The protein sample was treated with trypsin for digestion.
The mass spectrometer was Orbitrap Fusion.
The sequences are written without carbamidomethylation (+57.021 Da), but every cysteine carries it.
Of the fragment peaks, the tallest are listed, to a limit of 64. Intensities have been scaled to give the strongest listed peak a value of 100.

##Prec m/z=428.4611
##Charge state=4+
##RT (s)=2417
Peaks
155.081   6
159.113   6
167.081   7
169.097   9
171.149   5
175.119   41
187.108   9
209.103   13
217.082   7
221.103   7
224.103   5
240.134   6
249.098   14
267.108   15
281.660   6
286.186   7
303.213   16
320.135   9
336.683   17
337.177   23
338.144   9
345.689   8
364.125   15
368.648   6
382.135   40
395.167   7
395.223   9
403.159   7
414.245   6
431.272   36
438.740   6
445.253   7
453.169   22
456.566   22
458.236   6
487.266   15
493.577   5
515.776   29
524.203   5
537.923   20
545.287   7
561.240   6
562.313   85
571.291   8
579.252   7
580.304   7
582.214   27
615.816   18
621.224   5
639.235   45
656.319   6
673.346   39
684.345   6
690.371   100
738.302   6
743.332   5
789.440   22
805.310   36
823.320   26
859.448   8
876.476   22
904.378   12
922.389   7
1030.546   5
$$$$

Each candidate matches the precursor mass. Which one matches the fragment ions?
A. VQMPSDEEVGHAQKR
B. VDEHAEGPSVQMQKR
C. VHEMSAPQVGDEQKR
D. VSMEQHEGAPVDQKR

Answer B: VDEHAEGPSVQMQKR. Tally of matched b and y ions: 4 for A, 21 for B, 4 for C and 5 for D.

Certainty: almost certain, 99%
Annotation: 155.081 [internal GP], 175.119 [y1], 187.108 [a2], 209.103 [internal HA], 249.098 [internal EH-18], 267.108 [internal EH], 281.660 [y4^2+], 286.186 [y2-17], 303.213 [y2], 320.135 [internal EHA-18], 337.177 [y5-17^2+], 338.144 [internal EHA], 345.689 [y5^2+], 364.125 [internal DEH-18], 382.135 [internal DEH], 395.167 [internal HAEG], 395.223 [y6^2+], 414.245 [y3-17], 431.272 [y3], 438.740 [y7^2+], 453.169 [internal DEHA], 456.566 [y12^3+], 487.266 [y8^2+], 515.776 [y9^2+], 537.923 [y14^3+], 545.287 [y4-17], 562.313 [y4], 571.291 [y10-18^2+], 580.304 [y10^2+], 615.816 [y11^2+], 673.346 [y5-17], 684.345 [y12^2+], 690.371 [y5], 738.302 [b7], 789.440 [y6], 859.448 [y7-17], 876.476 [y7], 904.378 [b9-18], 922.389 [b9], 1030.546 [y9]